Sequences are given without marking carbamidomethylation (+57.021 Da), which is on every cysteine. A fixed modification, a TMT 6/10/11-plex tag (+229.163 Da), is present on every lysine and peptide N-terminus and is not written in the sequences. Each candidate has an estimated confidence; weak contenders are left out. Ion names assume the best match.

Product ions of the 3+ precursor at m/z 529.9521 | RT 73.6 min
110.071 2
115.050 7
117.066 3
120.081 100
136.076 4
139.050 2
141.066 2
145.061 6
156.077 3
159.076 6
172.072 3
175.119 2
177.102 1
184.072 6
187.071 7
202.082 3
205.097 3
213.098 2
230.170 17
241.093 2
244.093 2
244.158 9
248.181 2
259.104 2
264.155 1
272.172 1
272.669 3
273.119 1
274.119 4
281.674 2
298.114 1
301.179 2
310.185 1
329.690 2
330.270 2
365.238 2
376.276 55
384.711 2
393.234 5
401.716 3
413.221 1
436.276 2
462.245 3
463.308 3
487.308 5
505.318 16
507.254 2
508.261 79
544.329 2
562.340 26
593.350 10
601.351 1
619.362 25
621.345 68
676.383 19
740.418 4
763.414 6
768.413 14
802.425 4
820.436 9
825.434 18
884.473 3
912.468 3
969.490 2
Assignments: y1 at 376.276 | y2 at 505.318 | y3 at 562.340 | y3++ at 281.674 | y4 at 619.362 | y4++ at 310.185 | y5 at 676.383 | y6 at 763.414 | y7 at 820.436 | b1 at 393.234 | b2 at 508.261 | b3 at 621.345 | b4 at 768.413 | b5 at 825.434 | b6 at 912.468 | b7 at 969.490 | y2-H2O at 487.308 | y2-H2O++ at 244.158 | y3-H2O at 544.329 | y3-H2O++ at 272.669 | y4-H2O at 601.351 | y4-H2O++ at 301.179 | y5-H2O++ at 329.690 | y7-H2O at 802.425 | y7-H2O++ at 401.716 | a1 at 365.238 | a3 at 593.350 | a4 at 740.418 | a6 at 884.473 | int(GG) at 115.050 | int(GS-CO) at 117.066 | int(GS) at 145.061 | int(GE-CO) at 159.076 | int(GGG) at 172.072 | int(FG-CO) at 177.102 | int(GSG-H2O) at 184.072 | int(GE) at 187.071 | int(GSG) at 202.082 | int(FG) at 205.097 | int(GGE) at 244.093 | int(GSGG) at 259.104 | immonium F at 120.081 | immonium Y at 136.076 | tag ion at 230.170
Candidate: YDIFGSGGGEK, secure
Chemical formula: C66[13C]8H112N14[15N]2O22
Intensity explained: 93%
Bonds covered: 10 of 10
Observed mass: 1586.834 Da

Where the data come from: The specimen is from Synechococcus elongatus PCC 7942 = FACHB-805. Sample details: strain: PCC 7942; time: dawn; extract: insoluble pellet fraction. enzyme=trypsin. The measurements used Orbitrap Fusion Lumos as the mass spectrometer and HCD for fragmentation.